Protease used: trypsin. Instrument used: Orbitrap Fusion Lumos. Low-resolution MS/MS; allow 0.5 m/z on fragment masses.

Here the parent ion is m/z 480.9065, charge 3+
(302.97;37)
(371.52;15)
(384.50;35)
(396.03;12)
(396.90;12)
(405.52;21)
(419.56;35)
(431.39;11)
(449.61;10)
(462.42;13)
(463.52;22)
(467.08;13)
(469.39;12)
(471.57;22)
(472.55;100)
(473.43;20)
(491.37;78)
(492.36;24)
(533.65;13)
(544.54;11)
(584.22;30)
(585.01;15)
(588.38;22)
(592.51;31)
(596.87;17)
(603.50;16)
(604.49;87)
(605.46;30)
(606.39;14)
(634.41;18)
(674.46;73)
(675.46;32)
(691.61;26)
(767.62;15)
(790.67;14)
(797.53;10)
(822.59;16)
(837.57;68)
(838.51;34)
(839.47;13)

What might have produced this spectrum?
KPDFDAYIDTQK
Probability: 98%
Other contenders: -

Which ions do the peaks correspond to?
491.37 (y4), 604.49 (y5 +I), 767.62 (y6 +Y), 384.50 (y6^2+), 603.50 (b5), 674.46 (b6 +A), 837.57 (b7 +Y), 419.56 (b7^2+), 533.65 (b9^2+ +ID), 584.22 (b10^2+ +T), 467.08 (b8-18^2+), 492.36 (y4 13C), 605.46 (y5 13C), 675.46 (b6 13C)

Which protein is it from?
Phosphoribulokinase (SELMODRAFT_182694, D8SU48), residues 258 to 269 (not unique: other genes encoding it, 1).

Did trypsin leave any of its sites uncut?
None were missed.

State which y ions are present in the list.
y4, y5 and y6.

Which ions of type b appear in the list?
b5, b6, b7, b9 and b10.